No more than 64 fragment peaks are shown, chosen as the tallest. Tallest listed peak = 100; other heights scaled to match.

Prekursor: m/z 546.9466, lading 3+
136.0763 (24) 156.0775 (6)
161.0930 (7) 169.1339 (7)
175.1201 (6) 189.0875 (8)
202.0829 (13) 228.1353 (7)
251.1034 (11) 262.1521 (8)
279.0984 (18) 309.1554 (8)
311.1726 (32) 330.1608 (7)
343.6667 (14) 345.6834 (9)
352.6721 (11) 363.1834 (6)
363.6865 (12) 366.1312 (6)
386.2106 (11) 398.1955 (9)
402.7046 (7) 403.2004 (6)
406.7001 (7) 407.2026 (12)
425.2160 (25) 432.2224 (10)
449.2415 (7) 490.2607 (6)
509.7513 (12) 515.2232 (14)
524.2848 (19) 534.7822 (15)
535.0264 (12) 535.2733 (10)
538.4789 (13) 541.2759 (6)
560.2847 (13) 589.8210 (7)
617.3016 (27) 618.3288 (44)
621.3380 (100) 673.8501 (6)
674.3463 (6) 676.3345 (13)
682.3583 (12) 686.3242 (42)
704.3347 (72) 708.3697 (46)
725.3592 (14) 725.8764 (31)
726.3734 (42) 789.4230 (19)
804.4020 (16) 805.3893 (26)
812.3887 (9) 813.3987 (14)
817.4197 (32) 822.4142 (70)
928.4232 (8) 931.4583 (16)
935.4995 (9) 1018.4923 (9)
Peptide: RSTSQGSINSPVYSR
ID confidence: 99%
Next best: -
Molecular formula: C67H111N23O25
Calculated mass: 1637.8121 Da
Error: +3.5 ppm
Explained intensity: 67%
Ion assignments:
* 621.34 = y5
* 704.33 = b7
* 822.41 = y7
* 708.37 = y6
* 686.32 = b7-H2O
* 817.42 = b8
* 311.17 = y5²⁺
* 617.30 = b6
* 805.39 = y7-NH3
* 425.22 = y3
* 136.08 = immonium Y
* 789.42 = a8
* 524.28 = y4
* 931.46 = b9
* 804.40 = y7-H2O
* 343.67 = b7-H2O²⁺
* 560.28 = b5
* 202.08 = int NS
* 407.20 = y3-H2O
* 509.75 = b10²⁺
* 352.67 = b7²⁺
* 251.10 = int YS
* 432.22 = b4
* 935.50 = y8
* 1018.49 = b10
* 345.68 = y6-H2O²⁺
* 309.16 = b6²⁺
* 262.15 = y2
* 189.09 = int ST
* 161.09 = int ST-CO
* 228.14 = int IN
* 402.70 = y7-H2O²⁺
* 541.28 = parent-NH3³⁺
* 403.20 = y7-NH3²⁺
* 175.12 = y1

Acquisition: The biological source of the sample is Homo sapiens. Fragmentation | HCD.